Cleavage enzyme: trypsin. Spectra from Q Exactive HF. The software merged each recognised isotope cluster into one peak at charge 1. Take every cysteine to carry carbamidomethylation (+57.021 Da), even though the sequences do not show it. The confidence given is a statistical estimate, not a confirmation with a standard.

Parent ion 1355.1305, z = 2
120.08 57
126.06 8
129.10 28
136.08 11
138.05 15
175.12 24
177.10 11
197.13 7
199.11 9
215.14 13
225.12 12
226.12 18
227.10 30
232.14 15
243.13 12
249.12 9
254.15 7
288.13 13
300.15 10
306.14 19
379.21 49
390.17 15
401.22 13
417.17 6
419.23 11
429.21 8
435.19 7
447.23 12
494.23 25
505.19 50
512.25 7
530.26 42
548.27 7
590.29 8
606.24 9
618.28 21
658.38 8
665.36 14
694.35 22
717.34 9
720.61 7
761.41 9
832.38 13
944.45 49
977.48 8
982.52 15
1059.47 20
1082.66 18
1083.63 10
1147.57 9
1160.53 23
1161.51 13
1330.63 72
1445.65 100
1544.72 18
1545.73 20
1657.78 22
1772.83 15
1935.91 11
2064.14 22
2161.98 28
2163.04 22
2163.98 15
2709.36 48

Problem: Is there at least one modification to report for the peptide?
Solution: None.

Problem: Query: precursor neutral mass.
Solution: It is 2708.246 Da, since (m/z − 1.00728) × 2 gives that value.

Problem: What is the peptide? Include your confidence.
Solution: ELGFTPEYDLVDGLTDSYSLDFGR (0.99)

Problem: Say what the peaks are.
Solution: 120.08 is immonium F, 136.08 is immonium Y, 175.12 is y1, 199.11 is internal-TP, 215.14 is a2, 225.12 is b2-H2O, 227.10 is internal-PE, 232.14 is y2, 243.13 is b2, 249.12 is internal-FT, 288.13 is internal-GFT-H2O, 300.15 is b3, 306.14 is internal-GFT, 379.21 is y3, 390.17 is internal-PEY, 419.23 is a4, 429.21 is b4-H2O, 447.23 is b4, 494.23 is y4, 505.19 is internal-PEYD, 530.26 is b5-H2O, 548.27 is b5, 590.29 is y5-NH3, 618.28 is internal-PEYDL, 694.35 is y6, 717.34 is internal-PEYDLV, 944.45 is y8, 1059.47 is y9, 1160.53 is y10, 1330.63 is y12, 1445.65 is y13, 1544.72 is y14, 1545.73 is y14 13C, 1657.78 is y15, 1772.83 is y16, 1935.91 is y17, 2161.98 is y19

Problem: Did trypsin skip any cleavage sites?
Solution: Zero missed sites.

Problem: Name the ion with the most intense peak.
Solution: The signal at m/z 1445.65 is annotated y13: the last 13 residues (DGLTDSYSLDFGR), charge 1+.

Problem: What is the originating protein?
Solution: NAD-dependent epimerase/dehydratase domain-containing protein (LOC100821428, I1IIN2), residues 332 to 355.

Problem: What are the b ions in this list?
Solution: b2, b3, b4 and b5.